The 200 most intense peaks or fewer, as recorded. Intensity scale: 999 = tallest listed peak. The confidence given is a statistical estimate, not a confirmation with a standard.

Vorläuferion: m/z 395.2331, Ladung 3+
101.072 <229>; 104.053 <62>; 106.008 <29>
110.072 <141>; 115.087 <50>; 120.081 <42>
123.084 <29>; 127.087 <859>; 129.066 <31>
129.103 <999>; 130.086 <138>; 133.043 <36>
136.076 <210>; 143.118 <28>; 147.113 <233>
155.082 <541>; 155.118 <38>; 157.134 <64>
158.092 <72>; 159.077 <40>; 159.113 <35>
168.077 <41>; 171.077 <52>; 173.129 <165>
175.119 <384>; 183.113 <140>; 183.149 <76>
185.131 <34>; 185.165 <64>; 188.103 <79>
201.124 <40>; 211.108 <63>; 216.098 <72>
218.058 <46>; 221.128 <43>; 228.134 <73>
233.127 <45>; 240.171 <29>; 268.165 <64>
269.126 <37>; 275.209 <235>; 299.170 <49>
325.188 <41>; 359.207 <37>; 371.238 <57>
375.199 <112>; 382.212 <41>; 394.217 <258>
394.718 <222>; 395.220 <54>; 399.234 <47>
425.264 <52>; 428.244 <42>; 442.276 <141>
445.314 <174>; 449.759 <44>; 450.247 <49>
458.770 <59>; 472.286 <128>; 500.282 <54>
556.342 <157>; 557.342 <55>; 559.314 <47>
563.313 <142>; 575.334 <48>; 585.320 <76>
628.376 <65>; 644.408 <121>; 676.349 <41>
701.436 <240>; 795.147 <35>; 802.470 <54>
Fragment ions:
  147.113 y1 +K
  275.209 y2 +K
  445.314 y4 +GI
  644.408 y6 +AQ
  701.436 y7 +G
  802.470 y8 +T
  458.770 y9^2 +N
  155.082 b2 +GP
  268.165 b3 +L
  382.212 b4 +N
  129.103 y1-H2O
  130.086 y1-NH3
  556.342 y5-NH3
  449.759 y9-H2O^2
  450.247 y9-NH3^2
  127.087 a2
  240.171 a3
  299.170 int QGI
  325.188 int PLN
  101.072 Imm-Q
  557.342 y5-NH3 M+1
Shortlist:
#1 GPLNTGAQGIKK, almost certain, 99%
Calculated monoisotopic mass: 1182.6721 Da
Intensity explained: 52%
Residues the ladder does not order: G1-P2, A7-Q8, G9-I10

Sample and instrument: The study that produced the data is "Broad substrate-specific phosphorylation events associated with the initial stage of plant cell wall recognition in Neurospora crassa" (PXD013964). The sample was obtained from Neurospora crassa. Recorded for this sample: strain: FGSC 2489; genotype: wild type; medium: Vogel's salts, pre-grown on 2% sucrose; treatment: cellobiose; dose: 0.5%; time: 2 minute. The protease used was trypsin. Measured on Q Exactive.